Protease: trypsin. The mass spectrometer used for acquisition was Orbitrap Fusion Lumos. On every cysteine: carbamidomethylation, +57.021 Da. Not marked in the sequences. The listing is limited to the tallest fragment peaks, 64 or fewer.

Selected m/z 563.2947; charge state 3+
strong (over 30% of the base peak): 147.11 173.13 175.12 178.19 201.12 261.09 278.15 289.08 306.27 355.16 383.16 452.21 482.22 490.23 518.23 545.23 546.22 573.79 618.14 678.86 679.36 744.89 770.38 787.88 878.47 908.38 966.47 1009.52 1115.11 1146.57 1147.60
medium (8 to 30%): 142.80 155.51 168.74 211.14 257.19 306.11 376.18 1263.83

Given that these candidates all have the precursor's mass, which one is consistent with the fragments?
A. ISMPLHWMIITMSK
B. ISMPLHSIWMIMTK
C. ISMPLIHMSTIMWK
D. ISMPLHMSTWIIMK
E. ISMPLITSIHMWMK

Pick D, ISMPLHMSTWIIMK. Matched ions (b and y): 7 for A, 7 for B, 5 for C, 9 for D and 6 for E.

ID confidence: 99%
Ion assignments:
147.11,y(1)
278.15,y(2)
878.47,y(7)
1009.52,y(8)
1146.57,y(9)
573.79,y(9)^2+
678.86,y(11)^2+
201.12,b(2)
679.36,b(6)
173.13,a(2)